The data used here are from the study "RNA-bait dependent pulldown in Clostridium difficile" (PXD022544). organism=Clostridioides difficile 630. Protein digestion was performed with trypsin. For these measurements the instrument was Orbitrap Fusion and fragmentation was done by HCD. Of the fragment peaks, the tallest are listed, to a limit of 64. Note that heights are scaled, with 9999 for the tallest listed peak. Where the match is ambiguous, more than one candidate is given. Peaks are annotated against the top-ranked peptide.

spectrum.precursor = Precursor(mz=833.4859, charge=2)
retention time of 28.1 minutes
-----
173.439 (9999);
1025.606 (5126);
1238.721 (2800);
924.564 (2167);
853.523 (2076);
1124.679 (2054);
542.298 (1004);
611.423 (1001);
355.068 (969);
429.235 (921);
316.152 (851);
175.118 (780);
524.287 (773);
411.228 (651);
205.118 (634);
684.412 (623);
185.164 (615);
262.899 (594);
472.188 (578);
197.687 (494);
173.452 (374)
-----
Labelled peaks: {"175.118": "y_1 +R", "611.423": "y_5", "853.523": "y_8 +GAN", "924.564": "y_9 +A", "1025.606": "y_10 +T", "1124.679": "y_11 +V", "1238.721": "y_12 +N", "542.298": "b_5", "411.228": "b_4-NH3", "524.287": "b_5-H2O"}
Interpretation: EGLKNVTAGANPILLR
Assignment confidence: good
PTMs: none | Elemental formula: C73H128N22O22 | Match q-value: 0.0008 | Source protein: Chaperonin GroEL (groEL, Q18CT5) | Location: 101-116